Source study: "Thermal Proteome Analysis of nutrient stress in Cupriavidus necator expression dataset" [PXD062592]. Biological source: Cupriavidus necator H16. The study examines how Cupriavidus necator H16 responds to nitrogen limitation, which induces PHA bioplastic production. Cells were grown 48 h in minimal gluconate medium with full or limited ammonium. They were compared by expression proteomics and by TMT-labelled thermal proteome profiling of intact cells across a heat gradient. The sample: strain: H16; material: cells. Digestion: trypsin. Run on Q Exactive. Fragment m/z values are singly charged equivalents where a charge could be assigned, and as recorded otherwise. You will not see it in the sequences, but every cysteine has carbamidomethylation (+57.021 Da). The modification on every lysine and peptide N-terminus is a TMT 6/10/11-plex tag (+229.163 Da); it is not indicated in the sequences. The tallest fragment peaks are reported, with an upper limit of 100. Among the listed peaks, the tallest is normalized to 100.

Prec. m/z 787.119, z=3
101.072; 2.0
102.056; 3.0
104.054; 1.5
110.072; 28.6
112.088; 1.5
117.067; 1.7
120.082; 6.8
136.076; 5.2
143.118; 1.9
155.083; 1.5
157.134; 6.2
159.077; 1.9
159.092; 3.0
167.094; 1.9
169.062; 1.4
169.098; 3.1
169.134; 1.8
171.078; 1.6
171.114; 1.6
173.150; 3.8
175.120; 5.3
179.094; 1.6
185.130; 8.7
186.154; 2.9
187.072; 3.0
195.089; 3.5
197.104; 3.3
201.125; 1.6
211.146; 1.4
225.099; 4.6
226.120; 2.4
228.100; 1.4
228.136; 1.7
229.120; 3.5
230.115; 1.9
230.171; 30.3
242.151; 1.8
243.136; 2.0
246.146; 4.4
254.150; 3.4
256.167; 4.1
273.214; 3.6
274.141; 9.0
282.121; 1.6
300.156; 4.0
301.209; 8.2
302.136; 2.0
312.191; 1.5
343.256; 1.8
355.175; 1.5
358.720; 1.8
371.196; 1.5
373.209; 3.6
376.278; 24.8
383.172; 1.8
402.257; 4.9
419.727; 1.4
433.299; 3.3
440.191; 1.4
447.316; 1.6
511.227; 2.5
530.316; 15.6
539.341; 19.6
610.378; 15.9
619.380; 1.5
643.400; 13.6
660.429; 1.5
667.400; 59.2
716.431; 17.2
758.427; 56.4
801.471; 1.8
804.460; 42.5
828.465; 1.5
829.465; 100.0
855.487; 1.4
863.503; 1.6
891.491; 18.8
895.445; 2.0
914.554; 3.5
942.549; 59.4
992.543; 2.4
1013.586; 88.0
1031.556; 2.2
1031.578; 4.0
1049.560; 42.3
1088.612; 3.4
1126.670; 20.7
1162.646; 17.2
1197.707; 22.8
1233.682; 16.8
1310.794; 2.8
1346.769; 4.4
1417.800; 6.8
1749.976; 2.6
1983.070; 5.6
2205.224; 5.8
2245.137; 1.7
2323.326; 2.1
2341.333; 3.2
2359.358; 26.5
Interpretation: ATQLDALAIAIGTSHGAYK [secure, 99%]
PTMs: only the fixed ones | Chemical formula: C100[13C]8H177N25[15N]2O31 | Cleavages seen: 18 of 18 | Organism: Cupriavidus necator
Labelled peaks: {"829.465": "b6", "1013.586": "b8", "942.549": "b7", "667.400": "y4", "758.427": "b5", "804.460": "y5", "1049.560": "y8", "230.171": "whole tag", "110.072": "H immonium", "2359.358": "prec", "376.278": "y1", "1197.707": "b10", "1126.670": "b9", "539.341": "y2", "891.491": "y6", "1162.646": "y9", "1233.682": "y10", "610.378": "y3", "530.316": "b3", "643.400": "b4", "185.130": "internal-AL", "301.209": "b1", "1417.800": "y12", "157.134": "internal-AL-CO", "136.076": "Y immonium", "402.257": "b2", "225.099": "internal-SH", "1346.769": "y11", "256.167": "internal-ALA", "300.156": "internal-LDA", "273.214": "a1", "229.120": "internal-LD", "914.554": "a7", "195.089": "internal-HG", "197.104": "internal-SH-CO", "187.072": "internal-DA", "1310.794": "b11", "1749.976": "b16", "992.543": "y7", "1031.556": "y8-H2O", "101.072": "Q immonium", "230.115": "internal-TQ", "167.094": "internal-HG-CO", "159.077": "internal-GT", "143.118": "internal-IG-CO", "801.471": "y14^2+", "242.151": "internal-QL", "383.172": "internal-GTSH", "201.125": "internal-LD-CO", "171.114": "internal-IG", "282.121": "internal-SHG", "371.196": "internal-DALA"}